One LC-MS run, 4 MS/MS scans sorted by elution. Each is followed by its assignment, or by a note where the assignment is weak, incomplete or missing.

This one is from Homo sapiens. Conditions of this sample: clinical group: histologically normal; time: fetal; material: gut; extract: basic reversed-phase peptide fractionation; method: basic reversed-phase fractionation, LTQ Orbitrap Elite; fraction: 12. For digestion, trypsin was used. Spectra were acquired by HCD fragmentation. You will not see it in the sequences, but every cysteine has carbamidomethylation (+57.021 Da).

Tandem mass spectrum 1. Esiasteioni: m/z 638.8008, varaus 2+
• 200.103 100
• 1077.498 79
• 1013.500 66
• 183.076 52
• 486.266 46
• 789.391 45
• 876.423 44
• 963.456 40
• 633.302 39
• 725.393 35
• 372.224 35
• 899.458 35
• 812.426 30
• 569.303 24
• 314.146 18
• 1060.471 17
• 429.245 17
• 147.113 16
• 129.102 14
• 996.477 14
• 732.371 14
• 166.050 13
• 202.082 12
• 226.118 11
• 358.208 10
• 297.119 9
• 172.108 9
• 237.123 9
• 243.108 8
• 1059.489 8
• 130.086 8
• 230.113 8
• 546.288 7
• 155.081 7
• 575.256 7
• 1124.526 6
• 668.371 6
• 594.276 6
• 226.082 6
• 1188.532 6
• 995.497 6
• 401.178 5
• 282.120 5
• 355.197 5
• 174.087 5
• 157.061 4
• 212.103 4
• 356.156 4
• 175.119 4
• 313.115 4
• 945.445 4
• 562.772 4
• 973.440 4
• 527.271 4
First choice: AQNSSGVM[+15.9949]GGPQK (near certain, 99%)
Molecular formula: C50H85N17O20S
Calculated monoisotopic mass: 1275.5877 Da
Mass error: -0.5 ppm
Bond coverage: 10 of 12
Labelled peaks:
129.102  y1-18
130.086  y1-17
147.113  y1
155.081  internal GP
172.108  a2
174.087  internal NS-28
183.076  b2-17
200.103  b2
202.082  internal NS
212.103  internal GGP
226.118  internal PQ
243.108  internal QN
297.119  b3-17
314.146  b3
355.197  y3-17
372.224  y3
401.178  b4
429.245  y4
486.266  y5
569.303  y6-64
594.276  y12-18^2
633.302  y6
668.371  y7-64
725.393  y8-64
732.371  y7
789.391  y8
812.426  y9-64
876.423  y9
899.458  y10-64
945.445  y10-18
963.456  y10
1013.500  y11-64
1059.489  y11-18
1060.471  y11-17
1077.498  y11
1188.532  y12-17

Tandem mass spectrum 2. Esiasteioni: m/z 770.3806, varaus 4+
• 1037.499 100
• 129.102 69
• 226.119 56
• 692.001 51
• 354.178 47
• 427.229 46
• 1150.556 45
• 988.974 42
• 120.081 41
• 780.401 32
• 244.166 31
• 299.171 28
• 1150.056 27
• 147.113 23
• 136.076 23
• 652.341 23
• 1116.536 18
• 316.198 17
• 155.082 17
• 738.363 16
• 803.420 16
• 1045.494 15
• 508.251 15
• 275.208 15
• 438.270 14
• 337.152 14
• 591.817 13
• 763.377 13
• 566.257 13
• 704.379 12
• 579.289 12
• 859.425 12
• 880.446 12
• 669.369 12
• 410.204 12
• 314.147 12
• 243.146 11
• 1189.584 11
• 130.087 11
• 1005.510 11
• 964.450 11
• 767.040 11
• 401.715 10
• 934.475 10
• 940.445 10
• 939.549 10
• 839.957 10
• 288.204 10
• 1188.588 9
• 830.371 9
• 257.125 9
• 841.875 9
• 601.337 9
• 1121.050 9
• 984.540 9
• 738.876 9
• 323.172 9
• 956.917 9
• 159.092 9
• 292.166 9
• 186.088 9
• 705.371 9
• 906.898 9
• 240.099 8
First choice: IGQQPQQPGAPPQQDYTKAWEEYYKK (near certain, 99%)
Molecular formula: C140H204N36O43
Calculated monoisotopic mass: 3077.4883 Da
Mass error: +1.6 ppm
Bond coverage: 15 of 25
Labelled peaks:
129.102  y1-18
130.087  y1-17
136.076  imm. Y
147.113  y1
155.082  internal PG
159.092  imm. W
186.088  internal GQ
226.119  internal QP
257.125  internal QQ
275.208  y2
292.166  internal YK
299.171  b3
314.147  internal GQQ
323.172  internal PPQ
354.178  internal QQP
410.204  b4-17
427.229  b4
438.270  y3
508.251  internal PQQPG
566.257  internal PPQQD
579.289  internal PQQPGA
601.337  y4
652.341  b6
692.001  y16^3
763.377  b7-17
767.040  y19^3
780.401  b7
859.425  y6
934.475  b9
940.445  y14^2
988.974  y15^2
1005.510  b10
1037.499  y16^2
1045.494  y7
1116.536  y8
1150.056  y19^2
1150.556  y19^2 iso1

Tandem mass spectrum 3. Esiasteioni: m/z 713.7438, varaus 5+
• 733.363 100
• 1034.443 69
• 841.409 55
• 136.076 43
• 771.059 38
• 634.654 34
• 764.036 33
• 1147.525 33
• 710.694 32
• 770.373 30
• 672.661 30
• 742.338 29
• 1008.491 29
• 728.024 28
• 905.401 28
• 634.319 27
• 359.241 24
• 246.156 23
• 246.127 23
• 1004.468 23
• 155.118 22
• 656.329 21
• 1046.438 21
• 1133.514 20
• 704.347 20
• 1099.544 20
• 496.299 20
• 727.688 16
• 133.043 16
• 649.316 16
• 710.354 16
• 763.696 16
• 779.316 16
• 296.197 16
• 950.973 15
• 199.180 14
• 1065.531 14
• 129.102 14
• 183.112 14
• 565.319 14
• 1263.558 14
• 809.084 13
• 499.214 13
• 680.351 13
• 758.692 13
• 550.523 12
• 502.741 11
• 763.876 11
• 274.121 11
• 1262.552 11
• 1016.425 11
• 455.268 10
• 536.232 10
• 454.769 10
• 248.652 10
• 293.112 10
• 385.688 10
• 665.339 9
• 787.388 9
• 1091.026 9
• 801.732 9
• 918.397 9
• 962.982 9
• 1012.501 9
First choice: [+43.0058]-N[+0.9840]LNEKDYELLCLDGTRKPVEEYANCHLAR (toss-up, 45%); else [+43.0058]-NLN[+0.9840]EKDYELLCLDGTRKPVEEYANCHLAR (long shot, 35%); else [+43.0058]-NLNEKDYELLCLDGTRKPVEEYANCHLAR via the M+1 peak (long shot, 10%)
Labelled peaks under the best match:
133.043  imm. C(cam)
136.076  imm. Y
246.156  y2
248.652  y4^2
359.241  y3
385.688  y6^2
496.299  y4
502.741  y8^2
536.232  internal EKDY
634.319  y16^3
634.654  y16^3 iso1
656.329  y5
672.661  y17^3
710.354  y18^3
710.694  y18^3 iso1
763.696  y19^3
764.036  y19^3 iso1
770.373  y6
841.409  y7
950.973  y16^2
1004.468  y8
1008.491  y17^2
1133.514  y9
1262.552  y10
1263.558  y10 iso1

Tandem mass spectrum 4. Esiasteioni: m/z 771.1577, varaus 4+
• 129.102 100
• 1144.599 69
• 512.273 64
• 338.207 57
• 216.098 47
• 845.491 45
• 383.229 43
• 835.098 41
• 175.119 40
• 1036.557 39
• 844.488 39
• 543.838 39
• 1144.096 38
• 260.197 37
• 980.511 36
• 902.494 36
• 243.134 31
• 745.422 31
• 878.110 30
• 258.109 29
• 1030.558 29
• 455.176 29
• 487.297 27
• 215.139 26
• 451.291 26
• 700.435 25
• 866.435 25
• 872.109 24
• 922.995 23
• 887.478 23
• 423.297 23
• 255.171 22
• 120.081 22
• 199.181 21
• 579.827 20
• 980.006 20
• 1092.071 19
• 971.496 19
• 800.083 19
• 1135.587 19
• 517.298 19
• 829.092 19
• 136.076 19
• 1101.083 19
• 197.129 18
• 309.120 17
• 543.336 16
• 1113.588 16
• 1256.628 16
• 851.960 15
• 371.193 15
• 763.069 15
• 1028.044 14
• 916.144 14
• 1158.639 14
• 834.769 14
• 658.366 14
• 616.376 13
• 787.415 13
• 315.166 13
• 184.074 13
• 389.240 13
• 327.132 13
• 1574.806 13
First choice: [-17.0265]-QLLLESQSQLDAAKSEAQKQSDELALVR (very likely, 90%)
Molecular formula: C131H221N37O48
Calculated monoisotopic mass: 3080.5990 Da
Mass error: +0.9 ppm
Bond coverage: 12 of 27
Labelled peaks:
175.119  y1
197.129  a2
258.109  internal DAA
338.207  b3
371.193  internal LDAA
423.297  a4
451.291  b4
579.827  y10^2
700.435  y6
763.069  y21^3
787.415  y14^2
834.769  y23^3
902.494  y8
971.496  y18-17^2
980.006  y18^2
980.511  y18^2 iso1
1028.044  y19-17^2
1030.558  y9
1036.557  y19^2
1092.071  y20-17^2
1135.587  y21-17^2
1144.096  y21^2
1144.599  y21^2 iso1
1158.639  y10